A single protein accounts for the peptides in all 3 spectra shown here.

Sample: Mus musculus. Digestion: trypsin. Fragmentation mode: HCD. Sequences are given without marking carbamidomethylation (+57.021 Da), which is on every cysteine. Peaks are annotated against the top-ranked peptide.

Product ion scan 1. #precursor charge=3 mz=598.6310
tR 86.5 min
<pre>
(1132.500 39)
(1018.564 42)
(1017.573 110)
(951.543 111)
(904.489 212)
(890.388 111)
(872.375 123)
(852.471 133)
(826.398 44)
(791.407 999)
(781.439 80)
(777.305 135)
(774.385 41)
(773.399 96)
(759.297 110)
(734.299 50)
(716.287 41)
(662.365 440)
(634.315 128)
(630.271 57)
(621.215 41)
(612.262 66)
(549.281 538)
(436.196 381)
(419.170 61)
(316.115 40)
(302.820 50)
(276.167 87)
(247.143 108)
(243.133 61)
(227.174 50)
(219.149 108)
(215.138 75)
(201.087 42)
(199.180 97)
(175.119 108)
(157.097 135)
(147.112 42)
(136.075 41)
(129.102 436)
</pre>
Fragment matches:
m/z 175.119: y1+ +R
m/z 276.167: y2+ +T
m/z 436.196: y3+ +C
m/z 549.281: y4+ +L
m/z 662.365: y5+ +I
m/z 791.407: y6+ +E
m/z 904.489: y7+ +I
m/z 1017.573: y8+ +L
m/z 157.097: b2+ +GV
m/z 630.271: b7+
m/z 777.305: b8+ +M[+15.9949]
m/z 890.388: b9+ +L
m/z 419.170: y3-NH3+
m/z 773.399: y6-H2O+
m/z 774.385: y6-NH3+
m/z 612.262: b7-H2O+
m/z 759.297: b8-H2O+
m/z 826.398: b9-CH4SO+
m/z 872.375: b9-H2O+
m/z 129.102: a2+
m/z 199.180: int(LI-CO)
m/z 201.087: int(EA)
m/z 215.138: int(IE-CO)
m/z 227.174: int(LI)
m/z 243.133: int(IE)
m/z 316.115: int(DEA)
Proposed sequence: GVGTDEAM[+15.9949]LIEILCTR
P(correct): 99%

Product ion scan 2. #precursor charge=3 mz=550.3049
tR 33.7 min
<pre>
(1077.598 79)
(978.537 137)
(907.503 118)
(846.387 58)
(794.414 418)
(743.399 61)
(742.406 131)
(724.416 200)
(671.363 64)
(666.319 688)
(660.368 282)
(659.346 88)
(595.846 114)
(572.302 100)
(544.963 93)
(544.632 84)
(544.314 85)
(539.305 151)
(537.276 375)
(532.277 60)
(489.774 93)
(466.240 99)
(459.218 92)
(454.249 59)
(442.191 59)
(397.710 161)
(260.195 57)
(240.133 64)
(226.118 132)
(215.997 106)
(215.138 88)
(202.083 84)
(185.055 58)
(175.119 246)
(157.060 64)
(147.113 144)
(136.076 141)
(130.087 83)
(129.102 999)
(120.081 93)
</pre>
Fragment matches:
m/z 175.119: y1+ +R
m/z 466.240: y3+ +YQ
m/z 537.276: y4+ +A
m/z 666.319: y5+ +E
m/z 794.414: y6+ +K
m/z 397.710: y6++
m/z 907.503: y7+ +I
m/z 454.249: y7++
m/z 978.537: y8+ +A
m/z 489.774: y8++
m/z 1077.598: y9+ +V
m/z 539.305: y9++
m/z 595.846: y10++ +I
m/z 660.368: y11++ +E
m/z 724.416: y12++ +K
m/z 202.083: b2+ +SN
m/z 459.218: b4+ +KE
m/z 572.302: b5+ +I
m/z 671.363: b6+ +V
m/z 742.406: b7+ +A
m/z 185.055: b2-NH3+
m/z 442.191: b4-NH3+
m/z 544.632: prec-NH3+++
m/z 136.076: Imm-Y
m/z 544.963: prec-NH3+++ isotope
Proposed sequence: SNKEIVAIKEAYQR
P(correct): 99%

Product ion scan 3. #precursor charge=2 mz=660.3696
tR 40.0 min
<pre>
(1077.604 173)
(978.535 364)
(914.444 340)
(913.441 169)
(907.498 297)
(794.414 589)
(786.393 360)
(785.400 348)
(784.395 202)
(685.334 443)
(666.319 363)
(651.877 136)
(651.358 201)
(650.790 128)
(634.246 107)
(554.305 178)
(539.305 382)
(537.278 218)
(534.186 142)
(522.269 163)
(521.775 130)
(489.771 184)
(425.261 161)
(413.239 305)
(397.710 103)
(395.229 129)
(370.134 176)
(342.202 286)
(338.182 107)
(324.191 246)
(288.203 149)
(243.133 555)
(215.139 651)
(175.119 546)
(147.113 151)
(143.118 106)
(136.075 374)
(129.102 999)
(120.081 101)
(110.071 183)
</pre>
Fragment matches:
m/z 175.119: y1+ +R
m/z 537.278: y4+ +AYQ
m/z 666.319: y5+ +E
m/z 794.414: y6+ +K
m/z 397.710: y6++
m/z 907.498: y7+ +I
m/z 978.535: y8+ +A
m/z 489.771: y8++
m/z 1077.604: y9+ +V
m/z 539.305: y9++
m/z 243.133: b2+ +EI
m/z 342.202: b3+ +V
m/z 413.239: b4+ +A
m/z 324.191: b3-H2O+
m/z 395.229: b4-H2O+
m/z 215.139: a2+
m/z 651.358: prec-H2O++
m/z 136.075: Imm-Y
Proposed sequence: EIVAIKEAYQR
P(correct): 99%

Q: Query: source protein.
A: Annexin A13 (Anxa13, Q99JG3).

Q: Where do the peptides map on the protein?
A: GVGTDEAMLIEILCTR (102-117), SNKEIVAIKEAYQR (118-131), EIVAIKEAYQR (121-131).

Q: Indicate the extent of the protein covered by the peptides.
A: Covered residues: 30/317 (9%).